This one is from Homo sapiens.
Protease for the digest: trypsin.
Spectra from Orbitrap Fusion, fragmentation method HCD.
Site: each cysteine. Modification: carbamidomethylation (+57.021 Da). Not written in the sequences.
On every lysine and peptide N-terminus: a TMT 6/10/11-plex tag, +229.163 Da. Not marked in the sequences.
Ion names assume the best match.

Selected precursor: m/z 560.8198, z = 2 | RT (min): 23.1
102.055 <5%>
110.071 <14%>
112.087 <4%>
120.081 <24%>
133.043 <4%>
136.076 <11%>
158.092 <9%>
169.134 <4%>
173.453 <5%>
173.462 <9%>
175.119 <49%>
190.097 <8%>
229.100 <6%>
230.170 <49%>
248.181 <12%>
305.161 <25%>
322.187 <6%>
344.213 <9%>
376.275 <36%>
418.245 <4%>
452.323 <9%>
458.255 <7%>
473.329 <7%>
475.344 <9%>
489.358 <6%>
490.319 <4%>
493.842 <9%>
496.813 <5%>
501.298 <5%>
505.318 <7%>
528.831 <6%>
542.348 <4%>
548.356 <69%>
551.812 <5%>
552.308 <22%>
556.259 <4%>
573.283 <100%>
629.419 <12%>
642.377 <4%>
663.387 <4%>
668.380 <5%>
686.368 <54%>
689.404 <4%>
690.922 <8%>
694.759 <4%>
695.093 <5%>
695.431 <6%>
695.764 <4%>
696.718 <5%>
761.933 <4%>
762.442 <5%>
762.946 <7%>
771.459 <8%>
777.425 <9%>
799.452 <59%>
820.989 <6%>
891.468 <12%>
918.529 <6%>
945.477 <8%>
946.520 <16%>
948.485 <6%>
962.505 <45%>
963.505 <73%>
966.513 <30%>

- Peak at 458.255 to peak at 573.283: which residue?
  Difference 115.028, in line with aspartate (D) (residue mass 115.027).

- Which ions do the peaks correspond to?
  y1 = 175.12; y2 = 322.19; y4 = 548.36; y5 = 663.39; y6 = 777.43; b1 = 344.21; b2 = 458.26; b3 = 573.28; b4 = 686.37; b5 = 799.45; b6 = 946.52; y1-NH3 = 158.09; y2-NH3 = 305.16; y3-NH3 = 418.25; b3-NH3 = 556.26; a5 = 771.46; a6 = 918.53; p-H2O^2+ = 551.81; p-NH3^2+ = 552.31; imm. R-NH3 = 112.09; imm. F = 120.08; cleaved tag = 230.17

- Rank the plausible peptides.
  NNDLLFR (high)

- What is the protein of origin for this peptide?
  Unconventional myosin-Ia (MYO1A, Q9UBC5), residues 523 to 529; it is shared, with other genes numbering 1.

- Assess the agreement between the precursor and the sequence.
  theoretical_mz=560.8193; error=+1.0 ppm.